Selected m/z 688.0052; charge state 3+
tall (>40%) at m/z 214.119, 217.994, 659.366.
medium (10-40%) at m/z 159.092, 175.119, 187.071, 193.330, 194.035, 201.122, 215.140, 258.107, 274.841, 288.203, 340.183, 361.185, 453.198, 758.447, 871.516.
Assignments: 175.119 y1, 187.071 b2, 258.107 b3, 288.203 y2, 659.366 y5, 758.447 y6, 871.516 y7
Putative IDs:
* ADAVQDSEM(+15.99)VELVELEIR | fairly confident
Chemical formula: C86H144N22O34S | Monoisotopic mass: 2060.9936 Da | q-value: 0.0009 | From protein: Elongation factor Tu, mitochondrial (TUFM, P49411) | Organism: Homo sapiens

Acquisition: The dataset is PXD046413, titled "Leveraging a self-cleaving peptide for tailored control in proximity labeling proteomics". Source species: Homo sapiens. Sample conditions: material: cells; extract: streptavidin pull-down of biotinylated proteins. Proteins were cut into peptides with trypsin. Instrument for these spectra: Q Exactive HF. These are deconvoluted peaks, so an ion of higher charge, the precursor included, can appear at its 1+ m/z.